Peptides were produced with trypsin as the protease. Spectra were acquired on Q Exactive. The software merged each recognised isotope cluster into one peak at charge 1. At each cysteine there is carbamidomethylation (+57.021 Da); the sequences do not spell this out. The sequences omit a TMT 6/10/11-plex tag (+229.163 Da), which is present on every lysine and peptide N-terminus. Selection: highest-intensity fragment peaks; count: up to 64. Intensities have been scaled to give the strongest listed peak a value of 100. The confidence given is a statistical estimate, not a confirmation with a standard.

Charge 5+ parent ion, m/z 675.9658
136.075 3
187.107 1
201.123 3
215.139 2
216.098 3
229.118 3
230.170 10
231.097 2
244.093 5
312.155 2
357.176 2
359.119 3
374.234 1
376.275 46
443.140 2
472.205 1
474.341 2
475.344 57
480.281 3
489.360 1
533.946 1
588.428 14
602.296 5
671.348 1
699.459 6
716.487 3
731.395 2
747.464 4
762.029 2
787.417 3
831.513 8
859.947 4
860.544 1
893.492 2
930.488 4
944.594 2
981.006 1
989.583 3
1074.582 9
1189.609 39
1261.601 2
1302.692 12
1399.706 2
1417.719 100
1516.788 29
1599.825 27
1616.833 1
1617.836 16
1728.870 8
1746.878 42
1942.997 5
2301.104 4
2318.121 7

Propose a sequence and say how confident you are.
QEDKDDLDVTELTNEDLLDQLVK (secure)

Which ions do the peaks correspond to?
internal-VT 201.123, internal-LT 215.139, internal-TN 216.098, internal-DL 229.118, intact tag 230.170, internal-TE 231.097, internal-NE 244.093, internal-LDQ 357.176, internal-NED 359.119, y1 376.275, internal-NEDL 472.205, y2 475.344, b4^2 480.281, y3 588.428, b3 602.296, y4-NH3 699.459, y4 716.487, y5 831.513, b12^2 930.488, y6 944.594, b13^2 981.006, b5 1074.582, b6 1189.609, b7 1302.692, b8-H2O 1399.706, b8 1417.719, b9 1516.788, b10-H2O 1599.825, b10 1617.836, b11-H2O 1728.870, b11 1746.878, b13-H2O 1942.997, b16-H2O 2301.104

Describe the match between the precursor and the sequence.
Calc. m/z 675.9655, error +0.4 ppm.

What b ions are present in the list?
b3, b4, b5, b6, b7, b8, b9, b10, b11, b12 and b13.

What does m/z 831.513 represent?
What appears at m/z 831.513 is y5, namely the last 5 residues (DQLVK), charge 1+.

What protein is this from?
Lamina-associated polypeptide 2, isoform alpha (TMPO, P42166), residues 104 to 126.